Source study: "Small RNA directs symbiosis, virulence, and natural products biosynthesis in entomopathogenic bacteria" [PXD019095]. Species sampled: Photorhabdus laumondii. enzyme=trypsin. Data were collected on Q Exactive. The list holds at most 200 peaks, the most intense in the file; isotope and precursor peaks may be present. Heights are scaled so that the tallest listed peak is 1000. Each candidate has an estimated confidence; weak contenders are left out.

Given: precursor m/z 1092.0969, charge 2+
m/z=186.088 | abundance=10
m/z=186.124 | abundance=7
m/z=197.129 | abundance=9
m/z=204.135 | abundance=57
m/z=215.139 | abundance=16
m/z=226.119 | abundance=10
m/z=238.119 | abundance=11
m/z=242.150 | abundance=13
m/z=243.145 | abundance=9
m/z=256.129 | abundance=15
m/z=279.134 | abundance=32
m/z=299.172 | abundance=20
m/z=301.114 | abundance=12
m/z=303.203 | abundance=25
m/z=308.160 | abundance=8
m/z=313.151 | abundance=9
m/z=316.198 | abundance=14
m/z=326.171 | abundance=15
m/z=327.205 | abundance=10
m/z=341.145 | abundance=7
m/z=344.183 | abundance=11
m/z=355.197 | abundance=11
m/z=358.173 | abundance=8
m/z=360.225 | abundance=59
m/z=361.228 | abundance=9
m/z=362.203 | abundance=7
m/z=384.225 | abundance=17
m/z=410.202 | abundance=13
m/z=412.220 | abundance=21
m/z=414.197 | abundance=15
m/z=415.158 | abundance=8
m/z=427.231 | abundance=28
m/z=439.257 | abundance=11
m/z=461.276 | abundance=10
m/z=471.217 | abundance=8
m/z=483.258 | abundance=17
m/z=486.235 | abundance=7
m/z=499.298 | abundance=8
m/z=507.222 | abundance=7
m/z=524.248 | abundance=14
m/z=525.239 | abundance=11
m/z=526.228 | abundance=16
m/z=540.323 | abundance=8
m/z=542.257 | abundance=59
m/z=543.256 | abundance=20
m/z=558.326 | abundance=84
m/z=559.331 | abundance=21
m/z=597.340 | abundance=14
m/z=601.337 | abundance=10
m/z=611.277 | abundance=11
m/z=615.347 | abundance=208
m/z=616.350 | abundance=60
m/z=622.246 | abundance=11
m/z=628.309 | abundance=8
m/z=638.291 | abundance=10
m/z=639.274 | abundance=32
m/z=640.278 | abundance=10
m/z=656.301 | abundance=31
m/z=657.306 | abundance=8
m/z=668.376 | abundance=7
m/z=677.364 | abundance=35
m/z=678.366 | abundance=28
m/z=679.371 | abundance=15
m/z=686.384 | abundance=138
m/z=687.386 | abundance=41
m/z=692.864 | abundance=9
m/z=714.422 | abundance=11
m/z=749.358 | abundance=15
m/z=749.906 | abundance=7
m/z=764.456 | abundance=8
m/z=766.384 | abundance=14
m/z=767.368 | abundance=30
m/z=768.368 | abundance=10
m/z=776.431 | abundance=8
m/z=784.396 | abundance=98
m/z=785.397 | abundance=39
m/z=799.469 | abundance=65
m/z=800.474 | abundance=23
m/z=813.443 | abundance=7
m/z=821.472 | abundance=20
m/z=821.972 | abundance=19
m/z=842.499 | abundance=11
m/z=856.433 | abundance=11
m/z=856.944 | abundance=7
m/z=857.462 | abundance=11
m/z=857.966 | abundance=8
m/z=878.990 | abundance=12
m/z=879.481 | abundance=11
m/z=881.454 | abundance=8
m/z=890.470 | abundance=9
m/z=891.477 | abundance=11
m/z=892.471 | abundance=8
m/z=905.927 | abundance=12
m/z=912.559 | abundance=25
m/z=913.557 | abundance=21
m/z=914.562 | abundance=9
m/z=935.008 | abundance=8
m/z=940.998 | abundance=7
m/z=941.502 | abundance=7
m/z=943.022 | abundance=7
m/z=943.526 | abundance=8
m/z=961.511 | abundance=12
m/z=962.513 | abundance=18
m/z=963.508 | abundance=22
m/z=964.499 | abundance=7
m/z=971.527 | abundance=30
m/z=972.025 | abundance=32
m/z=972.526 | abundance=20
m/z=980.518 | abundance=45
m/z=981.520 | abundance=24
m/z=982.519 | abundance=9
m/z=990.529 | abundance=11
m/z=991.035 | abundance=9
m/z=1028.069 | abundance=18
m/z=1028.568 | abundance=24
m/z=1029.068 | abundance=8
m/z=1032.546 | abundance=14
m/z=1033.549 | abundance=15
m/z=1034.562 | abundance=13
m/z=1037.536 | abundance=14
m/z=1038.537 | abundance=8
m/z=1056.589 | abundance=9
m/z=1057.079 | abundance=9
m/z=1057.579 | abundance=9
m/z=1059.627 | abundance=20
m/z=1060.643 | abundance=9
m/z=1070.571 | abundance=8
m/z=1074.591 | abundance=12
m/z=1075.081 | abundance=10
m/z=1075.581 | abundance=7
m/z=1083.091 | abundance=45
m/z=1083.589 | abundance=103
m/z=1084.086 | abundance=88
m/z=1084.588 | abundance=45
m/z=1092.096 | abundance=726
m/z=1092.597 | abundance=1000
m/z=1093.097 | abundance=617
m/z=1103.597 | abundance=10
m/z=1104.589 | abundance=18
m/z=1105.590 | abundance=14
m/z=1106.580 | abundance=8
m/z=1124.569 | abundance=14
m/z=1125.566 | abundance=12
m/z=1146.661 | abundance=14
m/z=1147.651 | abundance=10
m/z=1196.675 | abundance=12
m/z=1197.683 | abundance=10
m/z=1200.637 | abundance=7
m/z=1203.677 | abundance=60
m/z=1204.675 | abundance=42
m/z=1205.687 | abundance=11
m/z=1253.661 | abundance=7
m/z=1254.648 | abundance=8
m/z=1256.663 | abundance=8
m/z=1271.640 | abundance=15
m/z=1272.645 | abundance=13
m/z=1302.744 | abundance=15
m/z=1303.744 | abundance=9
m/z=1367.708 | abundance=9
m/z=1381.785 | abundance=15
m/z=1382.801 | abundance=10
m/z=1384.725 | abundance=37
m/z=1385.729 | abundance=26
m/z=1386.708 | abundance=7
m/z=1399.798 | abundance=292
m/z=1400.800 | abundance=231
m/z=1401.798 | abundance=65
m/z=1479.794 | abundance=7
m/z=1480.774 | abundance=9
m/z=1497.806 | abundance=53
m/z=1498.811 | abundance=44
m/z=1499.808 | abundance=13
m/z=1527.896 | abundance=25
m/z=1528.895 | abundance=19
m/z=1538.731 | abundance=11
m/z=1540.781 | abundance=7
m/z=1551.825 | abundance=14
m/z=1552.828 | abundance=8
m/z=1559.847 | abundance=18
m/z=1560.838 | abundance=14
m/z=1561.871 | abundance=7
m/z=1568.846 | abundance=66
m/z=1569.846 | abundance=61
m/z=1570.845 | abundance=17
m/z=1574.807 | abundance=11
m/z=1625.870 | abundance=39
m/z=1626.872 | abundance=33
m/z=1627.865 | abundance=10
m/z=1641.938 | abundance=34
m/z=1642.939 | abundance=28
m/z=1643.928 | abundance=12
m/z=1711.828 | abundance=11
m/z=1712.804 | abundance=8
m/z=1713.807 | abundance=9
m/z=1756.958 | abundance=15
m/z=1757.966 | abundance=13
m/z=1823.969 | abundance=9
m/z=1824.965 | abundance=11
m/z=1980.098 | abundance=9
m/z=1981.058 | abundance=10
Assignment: AGLGQDNKPVGSFLLAGPTGVGK, almost certain, 99%
Precursor error: +2.1 ppm; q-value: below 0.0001; Protein: ATP-dependent Clp protease ATP-binding subunit ClpA (clpA, A0A6L9JI04); Protein's organism: Photorhabdus laumondii
Interpreted peaks:
186.088	GQ internal
186.124	y2-H2O
197.129	PV internal
204.135	y2
226.119	AGP internal
238.119	GPT-H2O internal
242.150	b3
243.145	NK internal
256.129	GPT internal
299.172	b4
301.114	GQD internal
303.203	y3
313.151	GPTG internal
355.197	PTGV internal
358.173	DNK internal
360.225	y4
361.228	y4 13C
410.202	b5-NH3
412.220	PTGVG internal
414.197	LGQD internal
415.158	GQDN internal
427.231	b5
461.276	y5
486.235	QDNK internal
524.248	b6-H2O
542.257	b6
543.256	b6 13C
558.326	y6
559.331	y6 13C
597.340	y7-H2O
601.337	PVGSFL internal
615.347	y7
616.350	y7 13C
628.309	a7
638.291	b7-H2O
639.274	b7-NH3
640.278	b7-NH3 13C
656.301	b7
657.306	b7 13C
668.376	y8-H2O
686.384	y8
687.386	y8 13C
692.864	b14^2
764.456	y16^2
766.384	b8-H2O
767.368	b8-NH3
768.368	b8-NH3 13C
784.396	b8
785.397	b8 13C
799.469	y9
800.474	y9 13C
813.443	b17^2
821.472	y17^2
821.972	y17^2 13C
878.990	y18^2
879.481	y18^2 13C
881.454	b9
912.559	y10
913.557	y10 13C
914.562	y10 13C2
940.998	b20^2
941.502	b20^2 13C
943.022	y19^2
943.526	y19^2 13C
962.513	b10-H2O
963.508	b10-H2O 13C
964.499	b10-H2O 13C2
971.527	y20^2
972.025	y20^2 13C
972.526	y20^2 13C2
980.518	b10
981.520	b10 13C
982.519	b10 13C2
990.529	b21^2
991.035	b21^2 13C
1028.069	y21^2
1028.568	y21^2 13C
1029.068	y21^2 13C2
1037.536	b11
1038.537	b11 13C
1059.627	y11
1060.643	y11 13C
1083.091	p-H2O^2
1083.589	p-NH3^2
1084.086	p-NH3^2 13C
1084.588	p-NH3^2 13C2
1092.096	p^2
1092.597	p^2 13C
1093.097	p^2 13C2
1124.569	b12
1125.566	b12 13C
1146.661	y12
1147.651	y12 13C
1203.677	y13
1204.675	y13 13C
1205.687	y13 13C2
1271.640	b13
1272.645	b13 13C
1302.744	y14
1303.744	y14 13C
1367.708	b14-NH3
1381.785	y15-H2O
1382.801	y15-H2O 13C
1384.725	b14
1385.729	b14 13C
1399.798	y15
1400.800	y15 13C
1401.798	y15 13C2
1479.794	b15-H2O
1480.774	b15-NH3
1497.806	b15
1498.811	b15 13C
1499.808	b15 13C2
1527.896	y16
1528.895	y16 13C
1551.825	b16-NH3
1552.828	b16-NH3 13C
1568.846	b16
1569.846	b16 13C
1570.845	b16 13C2
1625.870	b17
1626.872	b17 13C
1627.865	b17 13C2
1641.938	y17
1642.939	y17 13C
1643.928	y17 13C2
1756.958	y18
1757.966	y18 13C
1823.969	b19
1824.965	b19 13C